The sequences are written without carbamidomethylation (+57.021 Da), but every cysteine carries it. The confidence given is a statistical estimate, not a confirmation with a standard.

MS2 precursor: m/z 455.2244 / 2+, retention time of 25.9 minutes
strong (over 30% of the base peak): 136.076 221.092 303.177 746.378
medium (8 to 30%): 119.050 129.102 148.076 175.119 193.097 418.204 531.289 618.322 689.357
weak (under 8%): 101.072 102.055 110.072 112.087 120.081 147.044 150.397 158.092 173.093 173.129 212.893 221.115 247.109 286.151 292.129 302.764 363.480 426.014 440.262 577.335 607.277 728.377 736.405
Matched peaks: 175.119: y_1+, 303.177: y_2+, 418.204: y_3+, 531.289: y_4+, 618.322: y_5+, 689.357: y_6+, 746.378: y_7+, 221.092: b_2+, 292.129: b_3+, 607.277: b_6+, 158.092: y_1-NH3+, 286.151: y_2-NH3+, 193.097: a_2+, 101.072: immonium Q, 112.087: immonium R-NH3, 136.076: immonium Y
Candidates:
1. YGASLDQR | 0.99
PTMs: none
Formula: C38H60N12O14
Calculated mass: 908.4352 Da
Precursor mass error: -1.0 ppm
Bonds covered: 7 of 7
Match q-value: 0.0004

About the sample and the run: Digestion of the proteins employed trypsin.